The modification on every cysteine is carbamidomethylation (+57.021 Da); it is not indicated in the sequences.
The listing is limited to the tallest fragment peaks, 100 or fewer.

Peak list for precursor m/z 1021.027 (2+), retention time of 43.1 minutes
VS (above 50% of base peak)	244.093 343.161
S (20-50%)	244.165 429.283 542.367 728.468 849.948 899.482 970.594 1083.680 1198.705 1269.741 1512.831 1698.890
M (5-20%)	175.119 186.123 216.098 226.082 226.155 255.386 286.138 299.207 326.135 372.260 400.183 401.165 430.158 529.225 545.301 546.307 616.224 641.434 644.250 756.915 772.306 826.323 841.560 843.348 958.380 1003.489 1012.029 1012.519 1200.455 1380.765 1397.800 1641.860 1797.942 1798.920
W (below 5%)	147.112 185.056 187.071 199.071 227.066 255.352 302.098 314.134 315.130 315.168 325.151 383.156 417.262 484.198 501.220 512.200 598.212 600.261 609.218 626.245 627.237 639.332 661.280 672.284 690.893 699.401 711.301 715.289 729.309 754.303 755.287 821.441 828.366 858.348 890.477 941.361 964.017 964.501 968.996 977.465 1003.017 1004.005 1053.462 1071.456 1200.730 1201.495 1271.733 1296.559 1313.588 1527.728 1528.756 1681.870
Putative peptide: NEVGEDQADIEISVLGKPK (99%)
Modified residues: none; Calculated mass: 2040.0375 Da; Explained intensity: 86%; Cleavages seen: 18 of 18; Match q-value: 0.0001; Protein: non-specific serine/threonine protein kinase (PSYICH_LOCUS4557, A0A9P0CR31); Position in protein: 3537-3555; Observed mass: 2040.039 Da; Order not fixed by the main ion series: none
Peak annotations:
| m/z | ion |
|---|---|
| 244.09 | b(2)+ |
| 343.16 | b(3)+ |
| 244.17 | y(2)+ |
| 1698.89 | y(16)+ |
| 899.48 | y(17)++ |
| 1198.71 | y(11)+ |
| 1269.74 | y(12)+ |
| 728.47 | y(7)+ |
| 429.28 | y(4)+ |
| 970.59 | y(9)+ |
| 542.37 | y(5)+ |
| 1512.83 | y(14)+ |
| 849.95 | y(16)++ |
| 1083.68 | y(10)+ |
| 216.10 | a(2)+ |
| 841.56 | y(8)+ |
| 1397.80 | y(13)+ |
| 1012.52 | parent-NH3++ |
| 529.23 | b(5)+ |
| 226.08 | b(2)-H2O+ |
| 401.17 | internal VGED |
| 400.18 | b(4)+ |
| 644.25 | b(6)+ |
| 430.16 | internal GEDQ |
| 958.38 | b(9)+ |
| 641.43 | y(6)+ |
| 1380.77 | y(13)-NH3+ |
| 1012.03 | parent-H2O++ |
| 843.35 | b(8)+ |
| 1641.86 | y(15)+ |
| 1797.94 | y(17)+ |
| 186.12 | internal GK |
| 772.31 | b(7)+ |
| 226.16 | y(2)-H2O+ |
| 372.26 | y(3)+ |
| 756.92 | y(14)++ |
| 326.14 | b(3)-NH3+ |
| 826.32 | b(8)-NH3+ |
| 286.14 | internal EVG |
| 299.21 | internal LGK |
| 964.02 | y(18)++ |
| 755.29 | b(7)-NH3+ |
| 512.20 | b(5)-NH3+ |
| 1071.46 | b(10)+ |
| 821.44 | y(15)++ |
| 890.48 | y(17)-H2O++ |
| 383.16 | b(4)-NH3+ |
| 187.07 | internal GE |
| 302.10 | internal GED |
| 325.15 | b(3)-H2O+ |
| 1313.59 | b(12)+ |
| 1681.87 | y(16)-NH3+ |
| 754.30 | b(7)-H2O+ |
| 941.36 | b(9)-NH3+ |
| 699.40 | y(13)++ |
| 626.25 | b(6)-H2O+ |
| 315.13 | internal DQA |
| 227.07 | b(2)-NH3+ |
| 690.89 | y(13)-NH3++ |
| 1053.46 | b(10)-H2O+ |
| 147.11 | y(1)+ |
| 1296.56 | b(12)-NH3+ |
| 315.17 | a(3)+ |

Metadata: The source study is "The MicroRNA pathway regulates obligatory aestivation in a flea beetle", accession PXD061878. Species of origin: Psylliodes chrysocephalus. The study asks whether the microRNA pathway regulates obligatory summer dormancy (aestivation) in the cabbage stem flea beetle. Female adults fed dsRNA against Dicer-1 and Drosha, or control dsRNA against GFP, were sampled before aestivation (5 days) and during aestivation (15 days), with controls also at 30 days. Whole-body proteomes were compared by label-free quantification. enzyme=trypsin. Spectra from Q Exactive, fragmentation method HCD.